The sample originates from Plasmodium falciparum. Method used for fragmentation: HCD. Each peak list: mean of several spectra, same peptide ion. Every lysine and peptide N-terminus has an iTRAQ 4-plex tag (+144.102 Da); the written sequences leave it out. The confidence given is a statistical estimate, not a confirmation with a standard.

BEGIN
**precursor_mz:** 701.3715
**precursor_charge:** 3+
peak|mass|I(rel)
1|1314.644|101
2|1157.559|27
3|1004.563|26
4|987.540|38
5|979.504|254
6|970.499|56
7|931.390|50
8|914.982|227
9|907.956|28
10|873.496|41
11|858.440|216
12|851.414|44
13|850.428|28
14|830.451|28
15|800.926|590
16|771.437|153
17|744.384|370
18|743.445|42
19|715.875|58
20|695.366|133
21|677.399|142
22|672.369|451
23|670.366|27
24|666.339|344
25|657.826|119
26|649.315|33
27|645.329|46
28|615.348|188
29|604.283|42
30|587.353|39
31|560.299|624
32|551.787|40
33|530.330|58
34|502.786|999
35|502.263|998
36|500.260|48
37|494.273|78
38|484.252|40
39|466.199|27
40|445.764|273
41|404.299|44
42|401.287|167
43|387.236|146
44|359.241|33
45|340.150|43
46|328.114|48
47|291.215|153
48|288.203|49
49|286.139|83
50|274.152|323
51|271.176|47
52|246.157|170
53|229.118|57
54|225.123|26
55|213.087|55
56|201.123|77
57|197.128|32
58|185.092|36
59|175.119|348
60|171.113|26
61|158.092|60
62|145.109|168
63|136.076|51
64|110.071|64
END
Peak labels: 502.786: y8^2 | 502.263: b3 | 560.299: y9^2 | 800.926: y14^2 | 672.369: b5 | 744.384: y13^2 | 175.119: y1 | 666.339: y11^2 | 274.152: b1 | 445.764: y7^2 | 914.982: y16^2 | 858.440: y15^2 | 615.348: b4 | 246.157: a1 | 145.109: intact tag | 401.287: y3 | 771.437: b6 | 387.236: b2 | 677.399: y5 | 695.366: precursor-18^3 | 657.826: y11-17^2 | 1314.644: y11-17 | 286.139: internal DIG | 494.273: y8-17^2 | 201.123: internal ID-28 | 158.092: y1-17 | 530.330: y4 | 715.875: y12^2 | 229.118: internal ID | 213.087: internal PD | 288.203: y2 | 328.114: internal PDD | 271.176: y2-17 | 851.414: b14^2 | 743.445: a6 | 873.496: y7-17 | 484.252: b3-18 | 551.787: y9-17^2 | 587.353: a4 | 987.540: y8-17 | 185.092: internal PD-28 | 359.241: a2 | 197.128: internal VP | 907.956: b15^2 | 1004.563: y8 | 171.113: internal IG
Best candidate: EIDIGVPDDNGRFEILR, 0.99
Modifications: only the fixed ones
Elemental formula: C89[13C]3H148N25[15N]O30
Monoisotopic mass: 2101.0926 Da
Explained intensity: 89%
Backbone bonds with an ion: 14 of 16
Residues whose order the peaks leave open: P7-D8, G11-R12